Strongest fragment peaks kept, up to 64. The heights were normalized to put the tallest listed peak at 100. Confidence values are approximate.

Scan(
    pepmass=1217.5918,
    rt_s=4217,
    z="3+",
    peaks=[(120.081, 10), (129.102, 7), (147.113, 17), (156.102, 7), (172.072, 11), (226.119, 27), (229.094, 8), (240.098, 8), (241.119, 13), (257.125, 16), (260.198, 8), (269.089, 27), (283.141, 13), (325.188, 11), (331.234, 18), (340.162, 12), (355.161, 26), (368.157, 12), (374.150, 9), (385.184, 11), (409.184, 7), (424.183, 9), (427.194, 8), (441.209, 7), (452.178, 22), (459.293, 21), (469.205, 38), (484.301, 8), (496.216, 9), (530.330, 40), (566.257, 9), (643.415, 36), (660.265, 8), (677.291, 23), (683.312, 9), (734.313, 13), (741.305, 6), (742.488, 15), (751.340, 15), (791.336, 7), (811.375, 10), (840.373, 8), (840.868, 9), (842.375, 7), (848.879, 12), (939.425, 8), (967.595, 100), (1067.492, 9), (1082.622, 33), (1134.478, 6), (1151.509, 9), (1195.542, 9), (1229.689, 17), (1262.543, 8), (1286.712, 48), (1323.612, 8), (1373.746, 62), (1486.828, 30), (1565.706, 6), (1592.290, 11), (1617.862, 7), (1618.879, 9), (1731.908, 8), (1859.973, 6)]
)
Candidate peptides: {"AGSNPQGGFGGPQQQQPQQNMLNGFDPQVLAQALK": "probable, 90%"}
Mods: none; Calculated monoisotopic mass: 3649.7696 Da; Precursor mass error: -4.4 ppm; Share of listed intensity explained: 44%; Backbone bonds with an ion: 12 of 34; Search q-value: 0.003; Order taken from the database: A1-P5, Q6-N23, P27-Q28
Ion assignments: imm(F) (120.081), y1-H2O (129.102), y1 (147.113), y2 (260.198), int PQG (283.141), int PQV (325.188), y3 (331.234), int NPQ (340.162), int QNM (374.150), int QQQ (385.184), b5-H2O (409.184), b5 (427.194), y4 (459.293), y9^2 (484.301), y5 (530.330), y6 (643.415), y7 (742.488), y9 (967.595), y10 (1082.622), y11 (1229.689), y12 (1286.712)

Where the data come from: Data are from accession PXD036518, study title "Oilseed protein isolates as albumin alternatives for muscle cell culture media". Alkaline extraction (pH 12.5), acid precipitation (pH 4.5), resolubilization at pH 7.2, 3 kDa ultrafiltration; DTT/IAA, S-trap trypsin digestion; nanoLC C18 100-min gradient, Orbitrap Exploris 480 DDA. Experimental condition: organism: Brassica napus; material: rapeseed protein isolate; extract: alkaline extraction, acid precipitation, soluble at pH 7.2, ultrafiltration 3 kDa. Cleaved with trypsin. The instrument in this experiment was Orbitrap Exploris 480; ions were fragmented by HCD.